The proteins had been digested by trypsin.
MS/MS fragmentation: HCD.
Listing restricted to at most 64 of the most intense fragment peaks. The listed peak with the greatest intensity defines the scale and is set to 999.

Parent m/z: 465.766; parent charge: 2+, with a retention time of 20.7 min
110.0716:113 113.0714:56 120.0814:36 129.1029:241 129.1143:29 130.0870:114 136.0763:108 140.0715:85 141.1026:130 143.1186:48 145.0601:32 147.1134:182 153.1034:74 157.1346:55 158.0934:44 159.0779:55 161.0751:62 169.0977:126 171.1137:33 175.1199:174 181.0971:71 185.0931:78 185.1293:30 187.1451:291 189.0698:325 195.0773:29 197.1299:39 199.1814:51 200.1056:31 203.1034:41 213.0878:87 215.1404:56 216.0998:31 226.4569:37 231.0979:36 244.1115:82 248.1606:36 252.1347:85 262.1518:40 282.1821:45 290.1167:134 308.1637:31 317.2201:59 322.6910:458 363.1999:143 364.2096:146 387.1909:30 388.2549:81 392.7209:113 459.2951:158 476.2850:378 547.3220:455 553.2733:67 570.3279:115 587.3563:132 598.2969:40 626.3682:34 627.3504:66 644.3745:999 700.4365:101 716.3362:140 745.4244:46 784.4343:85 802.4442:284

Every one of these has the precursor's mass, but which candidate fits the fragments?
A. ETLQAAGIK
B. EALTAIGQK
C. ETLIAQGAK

Option A, ETLQAAGIK. Ion matches (b and y): 8 for A, 2 for B and 5 for C.

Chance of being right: 99%
Fragment matches:
- y1-H2O, 129.1029
- y1-NH3, 130.0870
- y1, 147.1134
- a2, 203.1034
- b2-H2O, 213.0878
- b2, 231.0979
- y3, 317.2201
- y4, 388.2549
- y5, 459.2951
- y6-NH3, 570.3279
- y6, 587.3563
- y7, 700.4365
- b8, 784.4343